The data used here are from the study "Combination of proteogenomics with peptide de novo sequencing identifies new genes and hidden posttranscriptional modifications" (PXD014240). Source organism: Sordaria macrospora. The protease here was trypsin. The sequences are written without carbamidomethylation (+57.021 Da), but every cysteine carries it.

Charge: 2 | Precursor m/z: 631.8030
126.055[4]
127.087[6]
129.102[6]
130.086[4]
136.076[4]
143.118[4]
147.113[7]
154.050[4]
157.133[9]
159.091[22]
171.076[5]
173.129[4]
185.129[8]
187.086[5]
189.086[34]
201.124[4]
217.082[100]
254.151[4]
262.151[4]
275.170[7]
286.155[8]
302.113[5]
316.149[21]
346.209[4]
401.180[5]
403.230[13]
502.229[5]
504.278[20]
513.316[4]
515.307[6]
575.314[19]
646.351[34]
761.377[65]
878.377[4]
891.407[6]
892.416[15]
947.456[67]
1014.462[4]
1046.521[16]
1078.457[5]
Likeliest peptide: SEVWDAATGAQK
Confidence: very strong
Could also be: none found
Modified residues: none
Molecular formula: C54H83N15O20
Calculated monoisotopic mass: 1261.5939 Da
Mass error: -1.9 ppm
Matched intensity: 81%
Cleavages seen: 10 of 11
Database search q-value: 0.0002
Protein: leucine--tRNA ligase (SMACR_08166, A0A8S8ZKG9)
Position in protein: 1002-1013
Peaks accounted for:
126.055[4] "?"
127.087[6] "?"
129.102[6] "y1-H2O"
130.086[4] "y1-NH3"
136.076[4] "?"
143.118[4] "?"
147.113[7] "y1"
154.050[4] "?"
157.133[9] "?"
159.091[22] "W immonium"
171.076[5] "?"
173.129[4] "?"
185.129[8] "?"
187.086[5] "?"
189.086[34] "a2"
201.124[4] "?"
217.082[100] "b2"
254.151[4] "?"
262.151[4] "?"
275.170[7] "y2"
286.155[8] "internal VW"
302.113[5] "internal WD"
316.149[21] "b3"
346.209[4] "y3"
401.180[5] "internal VWD"
403.230[13] "y4"
502.229[5] "b4"
504.278[20] "y5"
513.316[4] "?"
515.307[6] "?"
575.314[19] "y6"
646.351[34] "y7"
761.377[65] "y8"
878.377[4] "?"
891.407[6] "?"
892.416[15] "?"
947.456[67] "y9"
1014.462[4] "?"
1046.521[16] "y10"
1078.457[5] "?"